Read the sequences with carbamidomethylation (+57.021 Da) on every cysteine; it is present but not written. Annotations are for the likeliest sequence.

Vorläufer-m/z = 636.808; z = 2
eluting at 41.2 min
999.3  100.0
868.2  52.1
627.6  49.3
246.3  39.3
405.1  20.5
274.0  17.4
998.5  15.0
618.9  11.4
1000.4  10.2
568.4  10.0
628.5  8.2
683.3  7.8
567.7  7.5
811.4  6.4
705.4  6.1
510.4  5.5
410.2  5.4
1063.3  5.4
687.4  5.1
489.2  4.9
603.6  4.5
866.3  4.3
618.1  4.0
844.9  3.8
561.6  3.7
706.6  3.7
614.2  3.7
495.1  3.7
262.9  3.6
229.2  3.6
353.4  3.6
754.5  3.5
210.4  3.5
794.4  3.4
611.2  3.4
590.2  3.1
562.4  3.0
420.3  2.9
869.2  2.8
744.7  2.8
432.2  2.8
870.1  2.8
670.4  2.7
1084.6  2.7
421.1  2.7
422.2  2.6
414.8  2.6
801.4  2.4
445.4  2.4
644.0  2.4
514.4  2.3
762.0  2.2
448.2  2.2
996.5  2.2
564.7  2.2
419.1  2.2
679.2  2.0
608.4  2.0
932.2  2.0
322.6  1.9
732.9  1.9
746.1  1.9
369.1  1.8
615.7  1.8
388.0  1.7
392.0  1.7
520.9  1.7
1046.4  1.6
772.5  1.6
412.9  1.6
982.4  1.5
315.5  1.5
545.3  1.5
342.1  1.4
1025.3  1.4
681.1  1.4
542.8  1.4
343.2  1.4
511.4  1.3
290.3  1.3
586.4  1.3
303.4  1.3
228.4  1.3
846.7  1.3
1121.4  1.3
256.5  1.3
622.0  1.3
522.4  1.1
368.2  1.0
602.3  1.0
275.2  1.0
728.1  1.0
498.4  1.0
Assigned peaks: 999.3 -> y10 | 868.2 -> y9 | 627.6 -> prec-18^2 | 246.3 -> a2 | 405.1 -> b3 | 274.0 -> b2 | 1000.4 -> y10 isotope | 568.4 -> y6 | 683.3 -> y7 | 811.4 -> y8 | 705.4 -> b6 | 410.2 -> y4 | 1063.3 -> b10 | 794.4 -> y8-17 | 590.2 -> b5 | 869.2 -> y9 isotope
Possible identities:
1. CIMGQDGTSLGK[Label:13C(6)] (confidence 99%)
Modified residues: a heavy SILAC label on K12 | Chemical formula: C44[13C]6H87N15O19S2 | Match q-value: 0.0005

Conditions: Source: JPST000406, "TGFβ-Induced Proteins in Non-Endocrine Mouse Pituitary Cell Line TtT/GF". The origin of the sample is Mus musculus. Experimental condition: strain: TtT/GF; material: cultured cells; silac mix: vehicle (light) and SB431542 TGFβ receptor I inhibitor (heavy); fraction: fraction 7. The proteins had been digested by trypsin. Acquisition was done on LTQ Orbitrap. MS2 resolution: low (0.5 m/z tolerance).